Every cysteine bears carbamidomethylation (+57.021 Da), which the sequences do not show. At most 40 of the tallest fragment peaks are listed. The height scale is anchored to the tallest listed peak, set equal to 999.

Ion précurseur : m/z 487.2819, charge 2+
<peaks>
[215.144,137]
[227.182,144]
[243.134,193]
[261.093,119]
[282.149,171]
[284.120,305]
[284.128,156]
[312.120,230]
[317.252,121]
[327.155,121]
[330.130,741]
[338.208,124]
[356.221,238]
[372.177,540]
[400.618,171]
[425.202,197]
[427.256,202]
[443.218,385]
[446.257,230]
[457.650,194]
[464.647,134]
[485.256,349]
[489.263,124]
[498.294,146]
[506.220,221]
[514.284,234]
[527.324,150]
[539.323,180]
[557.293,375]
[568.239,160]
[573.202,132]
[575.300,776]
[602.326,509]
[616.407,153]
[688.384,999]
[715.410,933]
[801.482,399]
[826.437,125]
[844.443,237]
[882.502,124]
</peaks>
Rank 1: TAILEEAVK (0.99)
Modified residues: none
Formula: C43H76N10O15
Error: +0.1 ppm
Bond coverage: 4 of 8
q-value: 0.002
Source protein: Alpha-2-macroglobulin-like (LOC116038854, A0A8C9Y2E2)
Measured neutral mass: 972.549 Da
Order taken from the database: T1-A2, E6-K9
Ions assigned: 688.384 y(6); 575.300 y(5); 330.130 internal-EEA; 372.177 internal-LEE; 801.482 y(7); 557.293 y(5)-18; 312.120 internal-EEA-18; 446.257 y(4); 427.256 internal-AILE

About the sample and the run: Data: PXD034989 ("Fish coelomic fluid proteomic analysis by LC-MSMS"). Enzyme: trypsin. The instrument used was timsTOF Pro.